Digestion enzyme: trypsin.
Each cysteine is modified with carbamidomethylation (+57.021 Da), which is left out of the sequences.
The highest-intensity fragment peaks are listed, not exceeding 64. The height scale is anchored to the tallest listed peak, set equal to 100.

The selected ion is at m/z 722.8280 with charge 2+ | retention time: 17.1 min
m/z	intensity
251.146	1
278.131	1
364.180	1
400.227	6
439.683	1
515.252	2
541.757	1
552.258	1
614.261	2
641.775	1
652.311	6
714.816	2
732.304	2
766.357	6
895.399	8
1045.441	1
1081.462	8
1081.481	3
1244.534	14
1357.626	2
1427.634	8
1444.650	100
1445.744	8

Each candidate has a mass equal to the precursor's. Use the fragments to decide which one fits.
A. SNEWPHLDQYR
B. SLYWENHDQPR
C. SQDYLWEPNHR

B
Ion types: b and y; matched: 2 for A, 10 for B and 2 for C.

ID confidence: secure, 99%
Peak assignments: 400.227 y(3)+ | 515.252 y(4)+ | 652.311 y(5)+ | 766.357 y(6)+ | 895.399 y(7)+ | 1081.481 y(8)+ | 1244.534 y(9)+ | 1357.626 y(10)+ | 364.180 b(3)+ | 1045.441 b(8)+ | 439.683 y(7)-NH3++ | 614.261 y(9)-NH3++ | 1444.650 precursor+